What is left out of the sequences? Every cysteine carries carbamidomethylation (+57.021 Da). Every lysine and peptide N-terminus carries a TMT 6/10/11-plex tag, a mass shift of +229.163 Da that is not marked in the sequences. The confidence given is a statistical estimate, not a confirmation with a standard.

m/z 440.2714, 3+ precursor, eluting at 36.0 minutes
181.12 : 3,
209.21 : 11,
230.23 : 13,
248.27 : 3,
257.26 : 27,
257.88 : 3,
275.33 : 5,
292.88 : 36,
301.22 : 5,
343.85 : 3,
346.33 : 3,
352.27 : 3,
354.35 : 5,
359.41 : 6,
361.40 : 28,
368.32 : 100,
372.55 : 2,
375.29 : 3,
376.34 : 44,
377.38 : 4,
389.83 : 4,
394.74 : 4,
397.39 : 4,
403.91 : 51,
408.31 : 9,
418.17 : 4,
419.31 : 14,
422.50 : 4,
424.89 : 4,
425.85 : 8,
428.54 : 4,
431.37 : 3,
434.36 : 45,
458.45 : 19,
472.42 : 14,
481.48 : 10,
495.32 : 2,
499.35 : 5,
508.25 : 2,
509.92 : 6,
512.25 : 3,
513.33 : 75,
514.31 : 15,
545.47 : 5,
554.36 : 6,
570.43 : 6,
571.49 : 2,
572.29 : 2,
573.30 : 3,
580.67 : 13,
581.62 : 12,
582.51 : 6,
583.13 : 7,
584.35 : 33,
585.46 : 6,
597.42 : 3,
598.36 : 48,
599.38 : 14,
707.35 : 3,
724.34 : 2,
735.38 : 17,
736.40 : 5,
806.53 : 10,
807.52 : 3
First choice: APTVHAHK, probability 99%
Chemical formula: C54[13C]8H101N15[15N]2O14
Cleavages seen: 6 of 7
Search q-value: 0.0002
Fragment assignments: b5++ 368.32; y2 513.33; b6++ 403.91; b4 598.36; precursor-H2O+++ 434.36; y1 376.34; y3++ 292.88; y3 584.35; y4++ 361.40; y2++ 257.26; b5 735.38; y2 isotope 514.31; b7++ 472.42; b4 isotope 599.38; b6 806.53; y3 isotope 585.46; y7++ 509.92; b3 499.35; b1 301.22; b5 isotope 736.40; y1 isotope 377.38; b6 isotope 807.52; y2-H2O 495.32

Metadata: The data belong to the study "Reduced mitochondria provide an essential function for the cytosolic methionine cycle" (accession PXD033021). The origin of the sample is Paratrimastix pyriformis. Sample conditions: material: cells; tmt channels: differential centrifugation subcellular fractions (LOPIT). Enzymatic digestion was performed using trypsin. Data were collected with CID fragmentation on Orbitrap Fusion. Fragment masses are of low resolution, good to about 0.5 m/z.